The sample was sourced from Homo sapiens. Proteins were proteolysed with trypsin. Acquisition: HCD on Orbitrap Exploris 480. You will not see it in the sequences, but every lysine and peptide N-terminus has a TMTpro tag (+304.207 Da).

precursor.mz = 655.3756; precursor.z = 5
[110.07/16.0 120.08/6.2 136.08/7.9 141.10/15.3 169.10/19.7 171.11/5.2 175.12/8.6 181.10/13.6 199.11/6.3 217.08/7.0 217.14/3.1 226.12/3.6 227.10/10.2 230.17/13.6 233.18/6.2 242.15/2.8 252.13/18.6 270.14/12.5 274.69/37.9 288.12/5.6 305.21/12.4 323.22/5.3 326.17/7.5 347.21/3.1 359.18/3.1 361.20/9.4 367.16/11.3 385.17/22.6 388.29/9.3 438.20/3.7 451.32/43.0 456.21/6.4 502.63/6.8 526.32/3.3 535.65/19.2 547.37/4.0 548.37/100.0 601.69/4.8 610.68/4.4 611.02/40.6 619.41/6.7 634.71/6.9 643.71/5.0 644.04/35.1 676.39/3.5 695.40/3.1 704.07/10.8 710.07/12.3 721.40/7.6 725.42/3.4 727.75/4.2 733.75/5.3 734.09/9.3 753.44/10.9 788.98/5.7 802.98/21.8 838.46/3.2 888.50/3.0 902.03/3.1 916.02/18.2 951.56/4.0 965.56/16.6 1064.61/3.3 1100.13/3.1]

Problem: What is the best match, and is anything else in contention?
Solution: RMEPPASKVPEVPTAPATDAAPK (very strong, 99%)

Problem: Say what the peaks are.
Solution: {"141.10": "int PA-CO", "169.10": "int PA", "171.11": "int PT-CO", "181.10": "int PT-H2O", "199.11": "int PT", "217.08": "int TD", "227.10": "int EP", "252.13": "int PTA-H2O", "270.14": "int PTA", "274.69": "y(2)^2", "288.12": "int ATD", "305.21": "intact tag", "326.17": "int VPE", "361.20": "b(3)^2", "385.17": "int PATD", "451.32": "y(1)", "456.21": "int PATDA", "502.63": "b(8)^3", "535.65": "b(9)^3", "548.37": "y(2)", "611.02": "b(11)^3", "619.41": "y(3)", "644.04": "b(12)^3", "676.39": "b(13)^3", "710.07": "b(14)^3", "721.40": "b(3)", "733.75": "b(15)^3", "734.09": "b(15)^3 13C", "753.44": "b(8)^2", "802.98": "b(9)^2", "916.02": "b(11)^2", "965.56": "b(12)^2", "1064.61": "b(14)^2", "1100.13": "b(15)^2"}

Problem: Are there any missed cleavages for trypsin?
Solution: It contains 2, located after R1 and K8.